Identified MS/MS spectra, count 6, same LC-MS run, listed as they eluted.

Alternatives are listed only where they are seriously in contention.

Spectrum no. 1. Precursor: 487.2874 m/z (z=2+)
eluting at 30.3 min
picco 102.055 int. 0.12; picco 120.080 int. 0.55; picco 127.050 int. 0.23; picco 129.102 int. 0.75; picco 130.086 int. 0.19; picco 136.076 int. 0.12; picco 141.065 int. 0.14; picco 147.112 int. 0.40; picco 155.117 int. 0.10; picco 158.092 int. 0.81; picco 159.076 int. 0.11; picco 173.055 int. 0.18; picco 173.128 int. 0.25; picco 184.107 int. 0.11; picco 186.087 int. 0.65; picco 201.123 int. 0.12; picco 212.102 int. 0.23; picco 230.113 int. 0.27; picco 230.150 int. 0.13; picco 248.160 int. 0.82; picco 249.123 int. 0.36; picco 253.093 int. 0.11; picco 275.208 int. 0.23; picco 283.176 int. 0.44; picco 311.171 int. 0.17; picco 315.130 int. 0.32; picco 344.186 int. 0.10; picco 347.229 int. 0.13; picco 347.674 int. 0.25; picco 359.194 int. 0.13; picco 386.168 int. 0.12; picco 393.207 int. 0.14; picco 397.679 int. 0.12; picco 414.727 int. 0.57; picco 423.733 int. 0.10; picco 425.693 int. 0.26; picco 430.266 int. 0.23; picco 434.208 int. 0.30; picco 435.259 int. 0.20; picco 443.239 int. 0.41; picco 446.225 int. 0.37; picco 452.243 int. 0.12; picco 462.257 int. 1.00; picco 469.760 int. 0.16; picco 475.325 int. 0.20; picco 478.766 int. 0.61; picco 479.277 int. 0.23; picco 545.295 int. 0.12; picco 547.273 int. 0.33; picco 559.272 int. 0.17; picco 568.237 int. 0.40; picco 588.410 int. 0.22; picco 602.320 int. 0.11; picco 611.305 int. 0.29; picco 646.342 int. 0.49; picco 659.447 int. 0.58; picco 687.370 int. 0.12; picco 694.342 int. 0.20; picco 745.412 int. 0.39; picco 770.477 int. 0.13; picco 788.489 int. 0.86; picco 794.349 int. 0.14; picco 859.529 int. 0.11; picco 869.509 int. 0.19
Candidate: NAEALTVKK
Probability correct: 99%
Lower-ranked matches: none in contention
PTMs: none
Formula: C42H76N12O14
Species: [Clostridium] asparagiforme
Assigned peaks: E immonium = 102.055; y1-H2O+ = 129.102; y1-NH3+ = 130.086; y1+ = 147.112; a2+ = 158.092; b2+ = 186.087; y2+ = 275.208; b3+ = 315.130; b4+ = 386.168; y8++ = 430.266; y4+ = 475.325; y5+ = 588.410; y6+ = 659.447; y7-H2O+ = 770.477; y7+ = 788.489; y8+ = 859.529

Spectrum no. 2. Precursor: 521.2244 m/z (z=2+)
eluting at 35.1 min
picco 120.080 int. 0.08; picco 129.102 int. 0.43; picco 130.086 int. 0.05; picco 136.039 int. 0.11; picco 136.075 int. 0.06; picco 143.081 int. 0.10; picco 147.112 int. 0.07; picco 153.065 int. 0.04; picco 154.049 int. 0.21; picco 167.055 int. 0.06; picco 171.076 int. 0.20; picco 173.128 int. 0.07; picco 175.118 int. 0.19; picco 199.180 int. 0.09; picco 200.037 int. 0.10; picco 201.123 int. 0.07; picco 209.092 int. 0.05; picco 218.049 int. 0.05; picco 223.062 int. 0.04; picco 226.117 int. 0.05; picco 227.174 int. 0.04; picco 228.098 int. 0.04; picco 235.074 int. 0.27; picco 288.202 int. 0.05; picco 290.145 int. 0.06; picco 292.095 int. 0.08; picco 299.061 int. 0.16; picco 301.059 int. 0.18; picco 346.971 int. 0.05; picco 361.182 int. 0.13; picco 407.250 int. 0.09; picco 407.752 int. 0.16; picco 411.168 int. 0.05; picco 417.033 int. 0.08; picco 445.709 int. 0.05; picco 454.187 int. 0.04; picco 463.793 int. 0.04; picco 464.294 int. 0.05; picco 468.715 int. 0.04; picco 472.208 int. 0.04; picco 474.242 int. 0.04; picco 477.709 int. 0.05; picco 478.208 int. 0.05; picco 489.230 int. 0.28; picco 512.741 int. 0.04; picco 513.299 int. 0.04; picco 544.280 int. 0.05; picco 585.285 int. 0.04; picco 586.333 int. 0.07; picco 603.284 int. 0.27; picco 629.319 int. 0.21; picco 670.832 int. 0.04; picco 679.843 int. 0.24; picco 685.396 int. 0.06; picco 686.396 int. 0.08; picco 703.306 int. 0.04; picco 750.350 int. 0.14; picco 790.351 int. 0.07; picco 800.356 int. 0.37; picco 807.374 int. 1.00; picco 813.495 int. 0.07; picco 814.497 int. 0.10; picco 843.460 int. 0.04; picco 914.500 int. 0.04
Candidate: SM(ox)GFNQADR
Probability correct: 99%
Lower-ranked matches: none in contention
PTMs: oxidation on M2
Formula: C41H64N14O16S
Assigned peaks: F immonium = 120.080; b2-CH4SO+ = 171.076; y1+ = 175.118; b3-CH4SO+ = 228.098; b2+ = 235.074; y2+ = 290.145; b3+ = 292.095; y3+ = 361.182; y8-CH4SO++ = 445.709; y4-NH3+ = 472.208; y8++ = 477.709; y8++ 13C = 478.208; y5+ = 603.284; y6+ = 750.350; y7-NH3+ = 790.351; y7+ = 807.374

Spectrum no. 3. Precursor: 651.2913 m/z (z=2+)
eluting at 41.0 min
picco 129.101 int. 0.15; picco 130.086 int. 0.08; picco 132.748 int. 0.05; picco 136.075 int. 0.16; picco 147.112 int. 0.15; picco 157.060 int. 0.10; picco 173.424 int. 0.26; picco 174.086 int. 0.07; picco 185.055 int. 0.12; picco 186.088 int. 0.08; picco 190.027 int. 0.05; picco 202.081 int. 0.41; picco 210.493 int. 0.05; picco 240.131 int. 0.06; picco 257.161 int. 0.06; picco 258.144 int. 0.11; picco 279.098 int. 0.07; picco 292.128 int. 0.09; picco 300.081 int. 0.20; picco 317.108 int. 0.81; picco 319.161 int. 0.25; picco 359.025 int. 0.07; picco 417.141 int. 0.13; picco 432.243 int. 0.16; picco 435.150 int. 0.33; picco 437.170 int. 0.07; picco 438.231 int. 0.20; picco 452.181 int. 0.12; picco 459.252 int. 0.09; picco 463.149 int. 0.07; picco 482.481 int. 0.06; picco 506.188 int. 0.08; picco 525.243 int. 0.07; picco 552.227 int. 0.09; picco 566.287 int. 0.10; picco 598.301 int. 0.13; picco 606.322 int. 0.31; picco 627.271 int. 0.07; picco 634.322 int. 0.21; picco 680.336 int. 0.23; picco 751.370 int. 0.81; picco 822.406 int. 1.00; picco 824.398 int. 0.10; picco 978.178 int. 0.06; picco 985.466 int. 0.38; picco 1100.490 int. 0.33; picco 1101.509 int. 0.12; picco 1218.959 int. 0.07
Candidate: SNDYAANQYQK
Probability correct: 99%
Lower-ranked matches: none in contention
PTMs: none
Formula: C55H80N16O21
Species: Enterocloster hominis
Assigned peaks: y1-H2O+ = 129.101; y1-NH3+ = 130.086; Y immonium = 136.075; y1+ = 147.112; a2+ = 174.086; b2-NH3+ = 185.055; internal-AN = 186.088; b2+ = 202.081; y2-H2O+ = 257.161; y2-NH3+ = 258.144; internal-DY = 279.098; internal-QY = 292.128; b3-NH3+ = 300.081; b3+ = 317.108; y3+ = 438.231; b4-NH3+ = 463.149; y4+ = 566.287; y5+ = 680.336; y6+ = 751.370; y7+ = 822.406; y8+ = 985.466; y9+ = 1100.490

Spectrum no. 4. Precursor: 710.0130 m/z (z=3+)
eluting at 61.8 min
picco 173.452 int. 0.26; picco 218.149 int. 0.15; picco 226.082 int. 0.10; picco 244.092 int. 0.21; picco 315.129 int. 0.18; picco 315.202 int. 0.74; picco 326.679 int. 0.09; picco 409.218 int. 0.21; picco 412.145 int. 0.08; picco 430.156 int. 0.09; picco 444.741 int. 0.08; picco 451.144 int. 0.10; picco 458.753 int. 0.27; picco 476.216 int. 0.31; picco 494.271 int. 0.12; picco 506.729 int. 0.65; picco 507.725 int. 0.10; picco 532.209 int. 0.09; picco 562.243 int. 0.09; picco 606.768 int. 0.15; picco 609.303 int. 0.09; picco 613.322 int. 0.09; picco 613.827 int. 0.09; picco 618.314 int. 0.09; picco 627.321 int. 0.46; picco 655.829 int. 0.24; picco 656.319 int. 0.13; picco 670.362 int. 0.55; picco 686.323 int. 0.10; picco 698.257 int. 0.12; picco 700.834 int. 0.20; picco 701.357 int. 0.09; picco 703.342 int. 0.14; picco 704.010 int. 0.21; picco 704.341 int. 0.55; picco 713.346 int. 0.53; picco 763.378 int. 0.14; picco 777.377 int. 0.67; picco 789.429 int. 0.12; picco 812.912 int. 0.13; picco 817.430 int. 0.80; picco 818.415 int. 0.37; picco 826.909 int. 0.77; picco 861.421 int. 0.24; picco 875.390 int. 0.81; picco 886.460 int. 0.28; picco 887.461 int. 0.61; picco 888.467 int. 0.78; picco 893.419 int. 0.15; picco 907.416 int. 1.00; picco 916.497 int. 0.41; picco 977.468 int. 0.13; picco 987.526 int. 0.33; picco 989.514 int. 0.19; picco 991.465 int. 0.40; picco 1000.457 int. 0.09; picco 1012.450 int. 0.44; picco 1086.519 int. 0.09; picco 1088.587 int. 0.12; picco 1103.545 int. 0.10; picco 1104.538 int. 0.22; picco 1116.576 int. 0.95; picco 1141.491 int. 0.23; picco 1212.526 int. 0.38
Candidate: RVQASQFVAEHGDQVC[+58.0055]PAK
Probability correct: 90%
Lower-ranked matches: none in contention
Assigned peaks: y2+ = 218.149; internal-DQ = 244.092; y3+ = 315.202; b6-H2O++ = 326.679; b7++ = 409.218; b8++ = 458.753; y4+ = 476.216; b9++ = 494.271; y9++ = 506.729; y10-H2O++ = 562.243; y11++ = 606.768; b11-H2O++ = 618.314; b11++ = 627.321; b12++ = 655.829; b6+ = 670.362; y6+ = 703.342; precursor-H2O+++ = 704.010; precursor-NH3+++ = 704.341; b13++ = 713.346; b14++ = 777.377; b7+ = 817.430; b15++ = 826.909; y8+ = 875.390; b16++ = 907.416; b8+ = 916.497; b9+ = 987.526; b18++ = 991.465; y9+ = 1012.450; a10+ = 1088.587; b10+ = 1116.576; y10+ = 1141.491; y11+ = 1212.526

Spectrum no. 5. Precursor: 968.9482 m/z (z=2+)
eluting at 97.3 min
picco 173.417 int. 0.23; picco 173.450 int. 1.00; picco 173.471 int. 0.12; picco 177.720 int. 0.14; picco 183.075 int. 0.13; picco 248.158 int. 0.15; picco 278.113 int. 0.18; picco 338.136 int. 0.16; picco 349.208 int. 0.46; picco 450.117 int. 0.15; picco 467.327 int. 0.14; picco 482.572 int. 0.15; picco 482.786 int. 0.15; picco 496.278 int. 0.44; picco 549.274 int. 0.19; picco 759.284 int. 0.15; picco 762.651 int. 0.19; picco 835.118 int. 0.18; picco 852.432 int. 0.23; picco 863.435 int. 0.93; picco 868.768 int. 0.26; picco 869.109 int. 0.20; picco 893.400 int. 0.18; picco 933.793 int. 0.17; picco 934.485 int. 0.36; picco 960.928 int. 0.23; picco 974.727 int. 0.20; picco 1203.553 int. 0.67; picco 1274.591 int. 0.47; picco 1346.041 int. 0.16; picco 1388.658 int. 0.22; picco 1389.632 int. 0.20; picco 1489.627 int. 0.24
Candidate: LGYNTNASDNDYIFTTK
Probability correct: 90%
Lower-ranked matches: none in contention
PTMs: none
Formula: C85H125N21O31
Species: [Clostridium] asparagiforme
Assigned peaks: y2+ = 248.158; y3+ = 349.208; y4+ = 496.278; b5+ = 549.274; y10+ = 1203.553; y11+ = 1274.591; y12+ = 1388.658

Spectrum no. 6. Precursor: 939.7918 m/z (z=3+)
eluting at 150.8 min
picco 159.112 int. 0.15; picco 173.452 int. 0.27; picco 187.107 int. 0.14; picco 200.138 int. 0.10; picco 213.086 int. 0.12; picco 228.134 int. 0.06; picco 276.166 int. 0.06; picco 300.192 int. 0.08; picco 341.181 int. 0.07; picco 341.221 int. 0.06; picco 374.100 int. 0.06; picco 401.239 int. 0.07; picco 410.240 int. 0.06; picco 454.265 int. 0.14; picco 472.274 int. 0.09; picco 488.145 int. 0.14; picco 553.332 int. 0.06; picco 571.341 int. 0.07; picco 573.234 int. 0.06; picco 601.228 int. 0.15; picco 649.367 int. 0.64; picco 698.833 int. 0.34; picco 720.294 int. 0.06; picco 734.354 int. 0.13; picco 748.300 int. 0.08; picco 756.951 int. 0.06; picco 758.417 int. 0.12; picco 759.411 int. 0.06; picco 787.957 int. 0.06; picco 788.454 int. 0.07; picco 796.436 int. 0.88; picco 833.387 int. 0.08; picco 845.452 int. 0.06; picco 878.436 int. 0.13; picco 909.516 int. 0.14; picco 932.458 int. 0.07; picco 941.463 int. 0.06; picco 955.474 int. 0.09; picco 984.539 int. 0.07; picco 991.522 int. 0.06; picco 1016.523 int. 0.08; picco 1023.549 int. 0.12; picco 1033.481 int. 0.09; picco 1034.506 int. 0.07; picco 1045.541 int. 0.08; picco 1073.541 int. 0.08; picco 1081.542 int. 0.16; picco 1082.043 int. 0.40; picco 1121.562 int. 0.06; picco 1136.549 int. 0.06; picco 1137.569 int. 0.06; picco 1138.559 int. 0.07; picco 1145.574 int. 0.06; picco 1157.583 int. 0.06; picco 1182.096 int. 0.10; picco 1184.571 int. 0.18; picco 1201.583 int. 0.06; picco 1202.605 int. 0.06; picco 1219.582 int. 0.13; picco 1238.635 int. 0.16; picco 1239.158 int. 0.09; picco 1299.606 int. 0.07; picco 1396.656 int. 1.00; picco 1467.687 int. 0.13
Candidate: SVLTAVDGTEYTLAPDC[+58.0055]NIFPYLTR
Probability correct: 90%
Lower-ranked matches: none in contention
Assigned peaks: a2+ = 159.112; b2+ = 187.107; internal-NI-CO = 200.138; internal-PD = 213.086; internal-NI = 228.134; y2+ = 276.166; b3+ = 300.192; internal-PDC[+58.0055] = 374.100; b4+ = 401.239; b5-H2O+ = 454.265; b5+ = 472.274; internal-PDC[+58.0055]N = 488.145; b6-H2O+ = 553.332; b6+ = 571.341; internal-PDC[+58.0055]NI = 601.228; y5+ = 649.367; y11++ = 698.833; y12++ = 734.354; internal-PDC[+58.0055]NIF = 748.300; y6+ = 796.436; y7+ = 909.516; b10-H2O+ = 955.474; y8+ = 1023.549; b11+ = 1136.549; y9+ = 1184.571; b12-H2O+ = 1219.582; y10+ = 1299.606; y11+ = 1396.656; y12+ = 1467.687

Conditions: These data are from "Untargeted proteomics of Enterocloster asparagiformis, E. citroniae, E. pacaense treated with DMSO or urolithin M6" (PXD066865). Sample details: material: cell lysate; treatment: vehicle (DMSO); time: 4 h. The proteins underwent trypsin digestion. Data acquired on Orbitrap Fusion.